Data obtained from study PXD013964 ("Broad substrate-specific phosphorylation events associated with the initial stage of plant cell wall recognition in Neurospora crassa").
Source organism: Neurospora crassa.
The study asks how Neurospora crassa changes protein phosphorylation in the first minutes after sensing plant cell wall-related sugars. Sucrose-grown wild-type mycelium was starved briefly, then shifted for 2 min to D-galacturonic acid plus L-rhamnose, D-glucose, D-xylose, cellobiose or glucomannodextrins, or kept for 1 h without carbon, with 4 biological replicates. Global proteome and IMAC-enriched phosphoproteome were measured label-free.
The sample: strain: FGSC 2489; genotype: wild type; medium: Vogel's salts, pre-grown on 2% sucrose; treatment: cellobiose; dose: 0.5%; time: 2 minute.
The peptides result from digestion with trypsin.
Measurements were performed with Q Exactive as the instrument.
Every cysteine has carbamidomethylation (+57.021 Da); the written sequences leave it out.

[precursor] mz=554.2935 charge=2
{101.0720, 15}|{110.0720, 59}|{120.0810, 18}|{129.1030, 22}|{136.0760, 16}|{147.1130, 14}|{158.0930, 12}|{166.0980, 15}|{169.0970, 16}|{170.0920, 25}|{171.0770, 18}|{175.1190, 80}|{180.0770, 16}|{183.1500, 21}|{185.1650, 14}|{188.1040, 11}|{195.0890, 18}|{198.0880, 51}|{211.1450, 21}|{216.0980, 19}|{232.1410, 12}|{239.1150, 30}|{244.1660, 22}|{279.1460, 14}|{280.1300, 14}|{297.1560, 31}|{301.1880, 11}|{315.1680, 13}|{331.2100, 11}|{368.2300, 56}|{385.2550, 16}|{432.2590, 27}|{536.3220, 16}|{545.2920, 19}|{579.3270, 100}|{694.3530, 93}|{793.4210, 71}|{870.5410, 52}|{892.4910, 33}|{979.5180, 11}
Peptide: QSVVDFTVGR
P(correct): 99%
PTMs: none
Chemical formula: C48H78N14O16
Precursor error: +0.4 ppm
From protein: Peptidase S59 domain-containing protein (NCU04784, Q7S6Q1)
Position in protein: 915-924
Residues the ladder does not order: none
Assigned peaks:
ion	m/z
y5	579.3270
y6	694.3530
y1	175.1190
y7	793.4210
b2-H2O	198.0880
y8	892.4910
b3-H2O	297.1560
y4	432.2590
precursor-H2O 2+	545.2920
b2	216.0980
immonium F	120.0810
a1	101.0720
b3	315.1680
y1-NH3	158.0930
y2	232.1410
y3	331.2100
a2	188.1040
y9	979.5180